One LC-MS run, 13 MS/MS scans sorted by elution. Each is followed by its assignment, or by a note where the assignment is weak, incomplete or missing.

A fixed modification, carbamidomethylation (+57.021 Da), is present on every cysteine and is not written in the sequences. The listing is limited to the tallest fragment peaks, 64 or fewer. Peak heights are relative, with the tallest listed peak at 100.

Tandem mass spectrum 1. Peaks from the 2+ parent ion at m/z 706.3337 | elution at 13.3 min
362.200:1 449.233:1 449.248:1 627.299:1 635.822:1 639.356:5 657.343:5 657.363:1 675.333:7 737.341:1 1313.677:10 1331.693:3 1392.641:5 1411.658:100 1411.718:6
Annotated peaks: 362.20 is y3 | 449.23 is y4 | 675.33 is y6 | 627.30 is y11(2+) | 737.34 is b7 | 639.36 is b7-98 | 657.34 is p-98(2+) | 1411.66 is p
Potential peptides: {"ASAGRLT[+79.9663]PESQSK": "85%", "anything else": "15%"}
Molecular formula: C54H95N18O24P
Backbone bonds with an ion: 4 of 12
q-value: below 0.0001
Measured neutral mass: 1410.653 Da

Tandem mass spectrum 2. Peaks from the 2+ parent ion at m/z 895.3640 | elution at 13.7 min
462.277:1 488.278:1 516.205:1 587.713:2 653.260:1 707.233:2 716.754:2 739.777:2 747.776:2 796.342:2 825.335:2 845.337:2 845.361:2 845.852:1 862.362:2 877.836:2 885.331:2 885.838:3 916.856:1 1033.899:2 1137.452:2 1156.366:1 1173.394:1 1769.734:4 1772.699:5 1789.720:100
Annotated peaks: 488.28 is y4 | 1137.45 is y8 | 653.26 is b6 | 1173.39 is b9 | 1156.37 is b9-17 | 707.23 is b11-17(2+) | 1789.72 is p
Potential peptides: {"HASDQNY[+79.9663]NYEQVNK": "45%", "HASDQNYNY[+79.9663]EQVNK": "10%", "anything else": "45%"}
Measured neutral mass: 1788.713 Da

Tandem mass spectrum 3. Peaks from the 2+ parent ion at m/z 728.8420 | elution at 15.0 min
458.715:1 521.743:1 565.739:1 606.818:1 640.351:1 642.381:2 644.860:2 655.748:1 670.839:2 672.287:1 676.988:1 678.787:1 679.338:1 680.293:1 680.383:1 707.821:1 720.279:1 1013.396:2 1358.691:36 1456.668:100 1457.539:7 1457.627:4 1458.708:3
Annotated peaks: 642.38 is y6 | 1013.40 is b9 | 1456.67 is p
Potential peptides: {"RSSTSS[+79.9663]EPTPTVK": "15%", "RSSTS[+79.9663]SEPTPTVK": "10%", "RSS[+79.9663]TSSEPTPTVK": "10%", "RS[+79.9663]STSSEPTPTVK": "10%", "anything else": "55%"}
Measured neutral mass: 1455.669 Da

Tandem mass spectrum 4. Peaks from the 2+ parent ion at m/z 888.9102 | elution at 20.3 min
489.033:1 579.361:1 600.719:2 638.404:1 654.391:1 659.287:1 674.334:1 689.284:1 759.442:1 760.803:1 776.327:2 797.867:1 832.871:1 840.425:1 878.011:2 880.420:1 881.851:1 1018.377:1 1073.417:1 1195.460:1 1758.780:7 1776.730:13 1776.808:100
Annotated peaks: 654.39 is b6 | 1018.38 is y8-18 | 1776.81 is p
Potential peptides: {"LIKNNASTDY[+79.9663]DLSDK": "30%", "LIKNNASTDYDLS[+79.9663]DK": "15%", "LIKNNAST[+79.9663]DYDLSDK": "10%", "anything else": "45%"}
Measured neutral mass: 1775.806 Da

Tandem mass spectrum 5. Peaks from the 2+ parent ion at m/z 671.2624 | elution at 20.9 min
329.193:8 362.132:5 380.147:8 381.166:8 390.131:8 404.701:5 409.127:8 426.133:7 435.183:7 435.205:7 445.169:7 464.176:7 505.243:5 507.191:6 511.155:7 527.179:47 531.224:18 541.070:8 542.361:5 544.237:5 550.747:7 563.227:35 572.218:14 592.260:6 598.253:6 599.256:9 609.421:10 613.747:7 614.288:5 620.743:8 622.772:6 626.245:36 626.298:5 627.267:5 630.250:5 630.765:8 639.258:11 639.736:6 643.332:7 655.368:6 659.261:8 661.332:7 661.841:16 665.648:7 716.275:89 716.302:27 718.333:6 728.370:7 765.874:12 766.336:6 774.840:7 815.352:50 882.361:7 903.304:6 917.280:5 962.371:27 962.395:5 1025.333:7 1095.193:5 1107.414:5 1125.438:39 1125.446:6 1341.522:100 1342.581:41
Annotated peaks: 329.19 is y3 | 572.22 is y4 | 659.26 is y5 | 716.28 is y6 | 815.35 is y7 | 962.37 is y8 | 1125.45 is y9 | 563.23 is y9(2+) | 620.74 is y10(2+) | 380.15 is b3 | 527.18 is b4 | 626.25 is b5 | 1107.41 is y9-18 | 531.22 is y9-64(2+) | 362.13 is b3-18 | 598.25 is a5 | 1341.52 is p | 426.13 is int DYM[+15.9949]
Potential peptides: {"TDYM[+15.9949]VGSY[+79.9663]GPR": "99%"}
Molecular formula: C54H81N14O22PS
Backbone bonds with an ion: 8 of 10
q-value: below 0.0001
Measured neutral mass: 1340.510 Da

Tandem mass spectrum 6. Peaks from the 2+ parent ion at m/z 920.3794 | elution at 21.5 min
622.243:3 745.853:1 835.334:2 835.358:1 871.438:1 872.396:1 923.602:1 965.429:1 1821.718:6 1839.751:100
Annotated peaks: 835.33 is y12(2+) | 622.24 is b5 | 1839.75 is p
Potential peptides: {"LGHY[+79.9663]ATQLQNTY[+79.9663]DR": "35%", "LGHY[+79.9663]ATQLQNT[+79.9663]YDR": "10%", "LGHY[+79.9663]AT[+79.9663]QLQNTYDR": "10%", "anything else": "45%"}
Measured neutral mass: 1838.744 Da

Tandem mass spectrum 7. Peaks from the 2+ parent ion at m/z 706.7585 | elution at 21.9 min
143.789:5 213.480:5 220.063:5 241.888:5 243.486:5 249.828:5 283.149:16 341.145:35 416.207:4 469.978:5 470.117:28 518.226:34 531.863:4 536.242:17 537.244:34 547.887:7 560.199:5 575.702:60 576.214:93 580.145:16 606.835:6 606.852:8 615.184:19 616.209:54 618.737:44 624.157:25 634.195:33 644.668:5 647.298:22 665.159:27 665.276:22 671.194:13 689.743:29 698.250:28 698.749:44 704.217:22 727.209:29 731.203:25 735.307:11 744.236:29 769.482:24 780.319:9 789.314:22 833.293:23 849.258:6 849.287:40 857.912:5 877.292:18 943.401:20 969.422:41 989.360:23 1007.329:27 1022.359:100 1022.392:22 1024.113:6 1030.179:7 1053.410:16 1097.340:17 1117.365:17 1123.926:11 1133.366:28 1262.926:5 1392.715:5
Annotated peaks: 536.24 is y4 | 665.28 is y5 | 1022.36 is y7 | 575.70 is y8(2+) | 634.20 is b4 | 877.29 is b6 | 518.23 is y4-18 | 1133.37 is y8-17 | 731.20 is b5-17 | 1117.37 is b8-18 | 849.29 is a6 | 698.25 is p-17(2+) | 615.18 is int QY[+79.9663]NE | 698.75 is p-17(2+)+i
Potential peptides: {"DFQY[+79.9663]NEEEMK": "99%"}
Molecular formula: C57H82N13O25PS
Backbone bonds with an ion: 5 of 9
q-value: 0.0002
Measured neutral mass: 1411.502 Da

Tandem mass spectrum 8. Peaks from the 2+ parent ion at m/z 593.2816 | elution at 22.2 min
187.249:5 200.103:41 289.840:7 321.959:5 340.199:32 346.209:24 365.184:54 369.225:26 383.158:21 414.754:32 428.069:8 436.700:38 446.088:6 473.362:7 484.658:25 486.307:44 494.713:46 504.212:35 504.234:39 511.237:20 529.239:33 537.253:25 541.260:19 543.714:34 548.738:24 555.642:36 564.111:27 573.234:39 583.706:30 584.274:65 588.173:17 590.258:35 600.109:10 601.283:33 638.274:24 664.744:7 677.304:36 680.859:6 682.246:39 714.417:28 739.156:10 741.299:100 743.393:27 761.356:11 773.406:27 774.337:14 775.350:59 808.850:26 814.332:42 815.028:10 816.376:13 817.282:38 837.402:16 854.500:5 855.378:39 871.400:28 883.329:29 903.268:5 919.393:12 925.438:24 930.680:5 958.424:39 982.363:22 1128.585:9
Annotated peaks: 590.26 is y4 | 677.30 is y5 | 774.34 is y6 | 871.40 is y7 | 958.42 is y8 | 573.23 is y4-17 | 584.27 is p-18(2+)
Potential peptides: {"LNSPPSSIY[+79.9663]K": "98%"}
Molecular formula: C50H81N12O19P
Backbone bonds with an ion: 5 of 9
Measured neutral mass: 1184.549 Da

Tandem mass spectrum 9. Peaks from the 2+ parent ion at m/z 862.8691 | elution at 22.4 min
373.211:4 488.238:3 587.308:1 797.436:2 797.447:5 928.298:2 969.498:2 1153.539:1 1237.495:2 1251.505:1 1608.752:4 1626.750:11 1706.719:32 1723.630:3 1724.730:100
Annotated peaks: 373.21 is y3 | 488.24 is y4 | 587.31 is y5 | 797.44 is y7 | 969.50 is y9 | 1251.51 is y11 | 928.30 is b8 | 1237.50 is b11 | 1153.54 is y11-98 | 1724.73 is p
Potential peptides: {"ESEKS[+79.9663]DGDPIVDPEK": "80%", "ES[+79.9663]EKSDGDPIVDPEK": "10%"}
Measured neutral mass: 1723.724 Da

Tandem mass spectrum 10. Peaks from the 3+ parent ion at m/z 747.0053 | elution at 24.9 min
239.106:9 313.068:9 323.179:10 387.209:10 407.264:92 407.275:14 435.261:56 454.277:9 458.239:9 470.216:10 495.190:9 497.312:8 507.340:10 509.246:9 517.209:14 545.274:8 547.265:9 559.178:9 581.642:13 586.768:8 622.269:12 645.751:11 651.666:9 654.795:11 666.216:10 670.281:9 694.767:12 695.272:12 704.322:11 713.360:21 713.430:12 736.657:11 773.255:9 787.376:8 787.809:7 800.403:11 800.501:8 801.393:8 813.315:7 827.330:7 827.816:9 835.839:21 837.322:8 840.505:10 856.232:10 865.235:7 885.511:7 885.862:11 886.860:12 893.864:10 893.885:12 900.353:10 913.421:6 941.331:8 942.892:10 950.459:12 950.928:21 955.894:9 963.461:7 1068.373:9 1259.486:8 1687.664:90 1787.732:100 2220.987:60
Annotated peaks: 458.24 is y4 | 545.27 is y5 | 713.36 is y7 | 800.40 is y8 | 1259.49 is y11 | 694.77 is y12(2+) | 1687.66 is y15 | 893.86 is y16(2+) | 435.26 is b4-18 | 963.46 is b9-17 | 950.93 is b17-18(2+) | 695.27 is y12(2+)+i
Potential peptides: {"EPIIVNGQETY[+79.9663]DSPASHSSK": "85%", "anything else": "15%"}
Molecular formula: C92H144N25O38P
Backbone bonds with an ion: 8 of 19
Measured neutral mass: 2237.994 Da

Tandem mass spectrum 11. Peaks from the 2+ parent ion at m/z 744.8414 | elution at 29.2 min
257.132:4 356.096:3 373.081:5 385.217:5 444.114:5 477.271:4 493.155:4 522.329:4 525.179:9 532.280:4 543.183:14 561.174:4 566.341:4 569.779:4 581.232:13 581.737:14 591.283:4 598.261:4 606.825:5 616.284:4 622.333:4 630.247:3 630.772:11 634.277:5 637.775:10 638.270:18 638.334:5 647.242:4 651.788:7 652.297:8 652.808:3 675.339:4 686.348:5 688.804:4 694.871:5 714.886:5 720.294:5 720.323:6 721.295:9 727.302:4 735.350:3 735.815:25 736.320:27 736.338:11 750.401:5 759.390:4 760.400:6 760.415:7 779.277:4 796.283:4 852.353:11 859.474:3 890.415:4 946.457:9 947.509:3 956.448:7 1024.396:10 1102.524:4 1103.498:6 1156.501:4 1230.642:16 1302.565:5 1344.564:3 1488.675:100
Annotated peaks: 852.35 is y6 | 1024.40 is y8 | 581.23 is y9(2+) | 637.78 is y10(2+) | 750.40 is b7 | 1156.50 is b9 | 634.28 is b10-18(2+) | 736.32 is p-17(2+) | 1488.68 is p | 581.74 is y9(2+)+i
Potential peptides: {"LTIHGDLYY[+79.9663]EGK": "60%", "LTIHGDLY[+79.9663]YEGK": "35%"}
Measured neutral mass: 1487.668 Da

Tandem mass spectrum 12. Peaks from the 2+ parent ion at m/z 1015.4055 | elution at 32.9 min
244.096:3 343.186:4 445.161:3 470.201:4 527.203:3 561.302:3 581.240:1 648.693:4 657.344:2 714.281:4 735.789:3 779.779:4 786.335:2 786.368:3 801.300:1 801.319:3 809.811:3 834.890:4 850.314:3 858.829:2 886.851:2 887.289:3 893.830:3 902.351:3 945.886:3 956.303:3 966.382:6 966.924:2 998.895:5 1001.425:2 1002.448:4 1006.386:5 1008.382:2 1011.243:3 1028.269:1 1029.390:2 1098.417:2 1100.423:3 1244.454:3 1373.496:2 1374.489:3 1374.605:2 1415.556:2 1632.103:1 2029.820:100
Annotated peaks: 470.20 is y3 | 714.28 is y5 | 801.30 is y6 | 1001.43 is y8 | 1244.45 is y9 | 1373.50 is y10 | 786.37 is b7 | 1029.39 is b8 | 581.24 is y4-18 | 527.20 is b5-17 | 1098.42 is b9-18 | 1006.39 is p-18(2+) | 2029.82 is p | 1374.49 is y10+i
Potential peptides: {"VQDSNLEY[+79.9663]SLSDEYCK": "90%"}
Molecular formula: C82H125N20O36PS
Backbone bonds with an ion: 6 of 15
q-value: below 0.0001
Measured neutral mass: 2028.796 Da

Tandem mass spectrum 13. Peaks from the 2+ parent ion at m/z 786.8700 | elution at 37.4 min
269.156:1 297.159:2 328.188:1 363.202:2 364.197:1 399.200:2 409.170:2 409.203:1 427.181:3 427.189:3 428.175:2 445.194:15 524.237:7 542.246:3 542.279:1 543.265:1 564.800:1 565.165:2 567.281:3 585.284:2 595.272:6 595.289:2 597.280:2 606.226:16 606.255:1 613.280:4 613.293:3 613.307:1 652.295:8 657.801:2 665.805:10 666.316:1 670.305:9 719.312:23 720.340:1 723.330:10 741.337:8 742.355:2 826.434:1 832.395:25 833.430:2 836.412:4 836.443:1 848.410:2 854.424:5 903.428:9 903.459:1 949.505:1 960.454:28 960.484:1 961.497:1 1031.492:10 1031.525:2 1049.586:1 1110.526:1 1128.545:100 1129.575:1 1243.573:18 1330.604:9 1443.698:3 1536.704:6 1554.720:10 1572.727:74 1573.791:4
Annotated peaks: 363.20 is y3 | 606.23 is y4 | 719.31 is y5 | 832.40 is y6 | 903.43 is y7 | 960.45 is y8 | 1031.49 is y9 | 1128.55 is y10 | 1243.57 is y11 | 1330.60 is y12 | 665.81 is y12(2+) | 1443.70 is y13 | 445.19 is b4 | 542.25 is b5 | 613.28 is b6 | 670.31 is b7 | 741.34 is b8 | 854.42 is b9 | 1110.53 is y10-18 | 427.18 is b4-18 | 524.24 is b5-18 | 595.27 is b6-18 | 652.30 is b7-18 | 723.33 is b8-18 | 836.41 is b9-18 | 949.51 is b10-18 | 585.28 is a6 | 826.43 is a9 | 1572.73 is p
Potential peptides: {"ELSDPAGAIIY[+79.9663]TSR": "99%"}
Molecular formula: C65H106N17O26P
Backbone bonds with an ion: 11 of 13
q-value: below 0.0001
Measured neutral mass: 1571.725 Da

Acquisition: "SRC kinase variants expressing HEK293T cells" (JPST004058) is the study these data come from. The sample was prepared from Homo sapiens. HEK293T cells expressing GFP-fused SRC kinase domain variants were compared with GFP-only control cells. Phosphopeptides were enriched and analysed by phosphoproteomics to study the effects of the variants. Proteins were proteolysed with trypsin.